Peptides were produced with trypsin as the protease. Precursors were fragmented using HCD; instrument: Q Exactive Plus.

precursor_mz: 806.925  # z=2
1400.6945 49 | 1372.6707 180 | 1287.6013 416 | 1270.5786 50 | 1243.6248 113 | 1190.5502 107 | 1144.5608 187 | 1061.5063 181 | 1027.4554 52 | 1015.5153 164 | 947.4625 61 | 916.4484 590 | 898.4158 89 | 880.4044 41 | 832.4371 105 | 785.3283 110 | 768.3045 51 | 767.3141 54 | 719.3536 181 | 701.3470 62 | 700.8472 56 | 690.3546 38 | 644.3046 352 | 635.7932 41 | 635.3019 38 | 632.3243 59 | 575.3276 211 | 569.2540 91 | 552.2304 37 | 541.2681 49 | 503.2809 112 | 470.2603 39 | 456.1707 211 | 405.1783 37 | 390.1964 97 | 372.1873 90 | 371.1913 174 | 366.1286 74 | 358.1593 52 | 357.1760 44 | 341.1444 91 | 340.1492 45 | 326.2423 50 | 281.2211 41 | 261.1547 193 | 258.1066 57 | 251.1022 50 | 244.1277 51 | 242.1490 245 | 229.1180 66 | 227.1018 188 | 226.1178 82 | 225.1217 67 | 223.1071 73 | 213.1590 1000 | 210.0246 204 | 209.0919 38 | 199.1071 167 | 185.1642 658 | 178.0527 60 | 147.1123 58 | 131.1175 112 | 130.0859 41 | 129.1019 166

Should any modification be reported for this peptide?
The answer is no.

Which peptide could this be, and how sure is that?
VLLPENDLSEIENK
Probability correct: 99%

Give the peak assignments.
129.1019 -> y(1)-H2O | 130.0859 -> y(1)-NH3 | 147.1123 -> y(1) | 185.1642 -> a(2) | 199.1071 -> internal PE-CO | 209.0919 -> internal PE-H2O | 213.1590 -> b(2) | 227.1018 -> internal PE | 229.1180 -> internal DL | 244.1277 -> y(2)-NH3 | 261.1547 -> y(2) | 326.2423 -> b(3) | 341.1444 -> internal PEN | 357.1760 -> internal IEN | 372.1873 -> y(3)-H2O | 390.1964 -> y(3) | 456.1707 -> internal PEND | 503.2809 -> y(4) | 569.2540 -> internal PENDL | 632.3243 -> y(5) | 635.3019 -> y(11)-H2O++ | 635.7932 -> y(11)-NH3++ | 644.3046 -> y(11)++ | 700.8472 -> y(12)++ | 701.3470 -> y(6)-H2O | 719.3536 -> y(6) | 832.4371 -> y(7) | 947.4625 -> y(8) | 1061.5063 -> y(9) | 1190.5502 -> y(10) | 1270.5786 -> y(11)-NH3 | 1287.6013 -> y(11) | 1400.6945 -> y(12)

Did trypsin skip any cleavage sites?
The peptide contains none.